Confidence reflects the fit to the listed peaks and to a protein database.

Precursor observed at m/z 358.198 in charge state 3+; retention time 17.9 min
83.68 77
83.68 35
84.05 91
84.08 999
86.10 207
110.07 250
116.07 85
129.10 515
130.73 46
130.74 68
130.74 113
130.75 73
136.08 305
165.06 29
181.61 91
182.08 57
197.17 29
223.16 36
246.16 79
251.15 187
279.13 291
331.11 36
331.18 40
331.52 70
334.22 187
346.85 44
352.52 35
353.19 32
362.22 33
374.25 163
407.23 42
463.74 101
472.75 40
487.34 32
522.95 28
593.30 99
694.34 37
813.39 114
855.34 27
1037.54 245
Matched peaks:
y1+ 182.08
y2+ 279.13
y3+ 407.23
y5+ 593.30
y6+ 694.34
y8++ 472.75
y7-H2O+ 813.39
y8-H2O++ 463.74
b3-NH3+ 362.22
b3-NH3++ 181.61
precursor-NH3+++ 352.52
imm E-H2O 84.05
imm K-NH3 84.08
imm L/I 86.10
imm H 110.07
imm Y 136.08
Ranking:
  KIHTGEKPY (0.50)
  KLHTGEKPY (0.50)
I/L variants: identical fragment masses.
Observed mass: 1071.572 Da

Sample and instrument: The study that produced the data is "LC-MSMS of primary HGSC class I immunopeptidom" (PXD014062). The analysed material came from Homo sapiens. Survey of the MHC class I immunopeptidome of primary high-grade serous ovarian cancer tumors to find tumor-specific antigens, including those from non-exonic and aberrantly expressed sequences. Each tumor was analysed separately, with some tumors injected twice; there are no treatment or control groups. Sample conditions: material: ovarian tumor tissue; clinical group: high-grade serous ovarian carcinoma; extract: MHC class I immunoprecipitated peptides (W6/32). No enzymatic digestion preceded the measurement of these peptides. MS used: Q Exactive HF.